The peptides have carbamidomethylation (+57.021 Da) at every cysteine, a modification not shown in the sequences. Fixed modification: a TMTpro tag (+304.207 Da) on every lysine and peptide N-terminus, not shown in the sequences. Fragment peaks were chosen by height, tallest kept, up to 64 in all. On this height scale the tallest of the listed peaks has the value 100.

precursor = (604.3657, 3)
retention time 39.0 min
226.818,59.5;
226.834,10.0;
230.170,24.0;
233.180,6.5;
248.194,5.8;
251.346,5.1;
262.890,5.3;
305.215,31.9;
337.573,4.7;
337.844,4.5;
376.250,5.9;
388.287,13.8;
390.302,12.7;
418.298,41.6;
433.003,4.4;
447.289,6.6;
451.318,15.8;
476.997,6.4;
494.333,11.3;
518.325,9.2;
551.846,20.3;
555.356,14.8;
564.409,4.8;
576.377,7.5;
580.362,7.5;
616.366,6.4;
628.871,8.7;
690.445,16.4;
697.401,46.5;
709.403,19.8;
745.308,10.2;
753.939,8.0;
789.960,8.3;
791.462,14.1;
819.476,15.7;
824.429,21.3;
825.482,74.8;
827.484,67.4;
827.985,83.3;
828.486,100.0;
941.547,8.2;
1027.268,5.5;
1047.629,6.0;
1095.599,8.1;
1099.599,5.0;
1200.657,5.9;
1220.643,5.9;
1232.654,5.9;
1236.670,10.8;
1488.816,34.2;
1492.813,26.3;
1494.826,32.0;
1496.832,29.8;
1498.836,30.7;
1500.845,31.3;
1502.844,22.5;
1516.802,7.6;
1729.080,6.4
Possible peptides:
* LHKDEEK 99%
Modified residues: only the fixed ones
Calculated mass: 1810.0770 Da
Bond coverage: 6 of 6
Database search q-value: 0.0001
Source protein: Chaperone protein DnaJ (dnaJ, Q6MNG0)
Position in protein: 341-347
Peaks accounted for: whole tag 305.215, a1 390.302, b1 418.298, y1 451.318, b3^2 494.333, b4^2 551.846, b2 555.356, y2 580.362, b5^2 616.366, y5^2 628.871, y6^2 697.401, y3 709.403, y4 824.429

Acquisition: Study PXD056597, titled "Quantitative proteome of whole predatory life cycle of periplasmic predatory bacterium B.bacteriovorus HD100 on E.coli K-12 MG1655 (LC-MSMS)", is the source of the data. The sample under study is from Bdellovibrio bacteriovorus HD100. Experimental condition: strain: HD100 and K-12 MG1655; material: cell pellet; genotype: wild type; medium: Ca/HEPES buffer. Digestion protease: trypsin. Recorded on Orbitrap Fusion Lumos.